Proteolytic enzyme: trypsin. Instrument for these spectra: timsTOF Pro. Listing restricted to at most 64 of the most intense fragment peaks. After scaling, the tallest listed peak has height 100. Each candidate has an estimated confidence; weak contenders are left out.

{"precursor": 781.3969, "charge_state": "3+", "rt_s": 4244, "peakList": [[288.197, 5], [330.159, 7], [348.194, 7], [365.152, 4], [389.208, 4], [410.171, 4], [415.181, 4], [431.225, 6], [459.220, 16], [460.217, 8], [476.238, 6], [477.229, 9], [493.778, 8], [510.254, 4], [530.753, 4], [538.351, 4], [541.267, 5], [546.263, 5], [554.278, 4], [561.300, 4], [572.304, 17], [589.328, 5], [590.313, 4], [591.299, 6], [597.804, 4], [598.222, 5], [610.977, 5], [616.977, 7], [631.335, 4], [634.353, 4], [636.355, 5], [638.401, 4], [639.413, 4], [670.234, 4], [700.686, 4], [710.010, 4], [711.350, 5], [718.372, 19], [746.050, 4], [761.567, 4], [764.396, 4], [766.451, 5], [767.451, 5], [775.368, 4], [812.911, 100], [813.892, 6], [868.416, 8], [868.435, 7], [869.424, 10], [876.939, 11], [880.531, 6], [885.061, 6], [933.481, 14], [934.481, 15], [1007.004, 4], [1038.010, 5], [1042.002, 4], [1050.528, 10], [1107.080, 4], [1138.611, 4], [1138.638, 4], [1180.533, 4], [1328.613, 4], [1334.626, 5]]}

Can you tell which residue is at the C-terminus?
Arginine [R].

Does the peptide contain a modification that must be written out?
Yes. To report: carbamidomethylation on C8.

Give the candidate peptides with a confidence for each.
ELSFLQPC(+57.02)TQQMLEVHLLR 99%

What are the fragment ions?
y(2): 288.197
y(6): 766.451
y(9): 1138.638
y(12)²⁺: 764.396
y(13)²⁺: 812.911
y(14)²⁺: 876.939
y(15)²⁺: 933.481
y(16)²⁺: 1007.004
y(17)²⁺: 1050.528
y(17)³⁺: 700.686
y(18)²⁺: 1107.080
b(3): 330.159
b(4): 477.229
b(5): 590.313
b(6): 718.372
y(9)-NH3²⁺: 561.300
y(14)-NH3²⁺: 868.435
y(17)-NH3²⁺: 1042.002
b(4)-H2O: 459.220
b(5)-H2O: 572.304